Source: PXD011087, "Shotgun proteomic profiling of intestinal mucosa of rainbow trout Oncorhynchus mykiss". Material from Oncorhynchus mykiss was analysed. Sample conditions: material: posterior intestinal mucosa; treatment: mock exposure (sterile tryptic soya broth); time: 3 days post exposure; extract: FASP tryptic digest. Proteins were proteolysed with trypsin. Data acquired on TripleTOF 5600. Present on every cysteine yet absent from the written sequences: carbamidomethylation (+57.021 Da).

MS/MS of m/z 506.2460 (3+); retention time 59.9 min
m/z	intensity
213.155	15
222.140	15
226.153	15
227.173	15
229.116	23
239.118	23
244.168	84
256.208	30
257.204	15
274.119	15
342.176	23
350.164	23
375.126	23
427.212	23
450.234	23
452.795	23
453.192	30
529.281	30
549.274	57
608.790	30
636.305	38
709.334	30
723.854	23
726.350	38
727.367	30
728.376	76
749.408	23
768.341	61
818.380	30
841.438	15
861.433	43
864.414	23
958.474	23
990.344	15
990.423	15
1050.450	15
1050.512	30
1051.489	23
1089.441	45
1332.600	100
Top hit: VETHWDLSSWTR
How sure: 99%
Alternatives: none in contention
PTMs: none
Molecular formula: C68H97N19O21
Intensity explained: 23%
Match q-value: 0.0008
Observed mass: 1515.716 Da
Residues whose order the peaks leave open: T3-H4, S9-R12
Ions assigned: {"y4": 549.27, "y5 +S": 636.31, "y6 +L": 749.41, "y7 +D": 864.41, "y8 +W": 1050.51, "y11++ +ETH": 709.33, "b2 +VE": 229.12, "b6": 768.34}